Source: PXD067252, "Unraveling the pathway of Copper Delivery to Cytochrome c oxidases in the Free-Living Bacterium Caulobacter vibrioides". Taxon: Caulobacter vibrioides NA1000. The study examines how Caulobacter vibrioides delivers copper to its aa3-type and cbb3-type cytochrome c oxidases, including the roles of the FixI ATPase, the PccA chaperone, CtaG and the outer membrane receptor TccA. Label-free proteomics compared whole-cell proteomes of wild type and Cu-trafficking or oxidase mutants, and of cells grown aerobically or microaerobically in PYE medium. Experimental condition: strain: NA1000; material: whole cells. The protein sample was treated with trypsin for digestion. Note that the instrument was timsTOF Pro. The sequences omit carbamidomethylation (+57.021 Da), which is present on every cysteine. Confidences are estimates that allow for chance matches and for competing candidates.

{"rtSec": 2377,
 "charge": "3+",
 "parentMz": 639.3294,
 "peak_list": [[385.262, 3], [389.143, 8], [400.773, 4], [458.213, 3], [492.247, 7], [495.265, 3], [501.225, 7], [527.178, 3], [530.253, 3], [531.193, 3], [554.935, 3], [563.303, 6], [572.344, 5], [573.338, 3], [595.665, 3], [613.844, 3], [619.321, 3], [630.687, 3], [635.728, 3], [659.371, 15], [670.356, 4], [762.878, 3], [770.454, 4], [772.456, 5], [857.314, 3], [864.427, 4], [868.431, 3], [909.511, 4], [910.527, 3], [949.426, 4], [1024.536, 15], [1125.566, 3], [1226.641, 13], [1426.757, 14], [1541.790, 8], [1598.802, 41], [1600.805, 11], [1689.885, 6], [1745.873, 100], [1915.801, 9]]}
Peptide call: AVFGDSITTDHISPAGSIK - confident
Chemical formula: C84H134N22O29
Theoretical neutral mass: 1914.9687 Da
Precursor error: -1.2 ppm
Bonds covered: 12 of 18
From protein: Aconitate hydratase (acnA, A0A0H3CE29)
Species: Caulobacter vibrioides
Observed mass: 1914.966 Da
Specificity: one end was not made by the enzyme
Peak identities: y11^2 563.303; y6 572.344; y7 659.371; y13^2 670.356; y15-NH3^2 762.878; y8 772.456; y17-H2O^2 864.427; y9 909.511; y10 1024.536; y12 1226.641; y14 1426.757; y15 1541.790; y16 1598.802; y17 1745.873